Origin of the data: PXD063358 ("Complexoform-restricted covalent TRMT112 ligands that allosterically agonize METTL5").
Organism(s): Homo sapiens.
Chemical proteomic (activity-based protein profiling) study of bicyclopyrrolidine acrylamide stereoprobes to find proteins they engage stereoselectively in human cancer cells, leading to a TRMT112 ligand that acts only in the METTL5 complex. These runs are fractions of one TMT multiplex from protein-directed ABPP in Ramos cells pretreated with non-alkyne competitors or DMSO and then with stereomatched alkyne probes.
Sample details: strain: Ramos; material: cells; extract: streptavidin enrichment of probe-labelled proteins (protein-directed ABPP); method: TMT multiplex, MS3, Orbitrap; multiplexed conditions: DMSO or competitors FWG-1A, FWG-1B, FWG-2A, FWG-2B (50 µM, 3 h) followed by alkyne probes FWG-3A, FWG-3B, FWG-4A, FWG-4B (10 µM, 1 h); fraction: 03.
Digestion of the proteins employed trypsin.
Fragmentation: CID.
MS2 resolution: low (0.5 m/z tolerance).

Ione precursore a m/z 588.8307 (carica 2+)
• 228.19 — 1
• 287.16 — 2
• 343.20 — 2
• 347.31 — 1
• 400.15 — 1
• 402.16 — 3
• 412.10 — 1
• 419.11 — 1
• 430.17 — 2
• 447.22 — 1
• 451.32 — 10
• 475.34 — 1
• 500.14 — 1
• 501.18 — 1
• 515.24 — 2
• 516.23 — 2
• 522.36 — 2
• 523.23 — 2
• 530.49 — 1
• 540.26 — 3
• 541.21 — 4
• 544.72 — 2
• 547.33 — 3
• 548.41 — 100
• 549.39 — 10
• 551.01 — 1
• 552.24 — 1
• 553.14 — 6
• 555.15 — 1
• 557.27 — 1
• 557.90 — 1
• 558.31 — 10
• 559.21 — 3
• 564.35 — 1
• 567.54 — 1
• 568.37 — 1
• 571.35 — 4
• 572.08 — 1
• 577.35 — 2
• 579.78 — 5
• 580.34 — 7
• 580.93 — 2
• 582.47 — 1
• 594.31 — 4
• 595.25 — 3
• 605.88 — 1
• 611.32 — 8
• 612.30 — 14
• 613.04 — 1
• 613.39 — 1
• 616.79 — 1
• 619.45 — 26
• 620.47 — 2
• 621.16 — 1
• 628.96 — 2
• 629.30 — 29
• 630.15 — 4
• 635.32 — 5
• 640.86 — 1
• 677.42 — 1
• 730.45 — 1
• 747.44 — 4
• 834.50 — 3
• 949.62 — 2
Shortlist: {"LNDSQAPK[TMTpro]": "almost certain, 99%"}
Elemental formula: C44[13C]7H86N12[15N]2O17
Theoretical neutral mass: 1175.6471 Da
Matched intensity: 71%
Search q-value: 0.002
Protein match: Immunoglobulin G-binding protein A (spa, P38507)
Peak annotations: 451.32: y1; 548.41: y2; 619.45: y3; 747.44: y4; 834.50: y5; 558.31: b5; 629.30: b6; 540.26: b5-18; 541.21: b5-17; 611.32: b6-18; 612.30: b6-17; 402.16: a4; 549.39: y2 M+1; 559.21: b5 M+1; 620.47: y3 M+1; 630.15: b6 M+1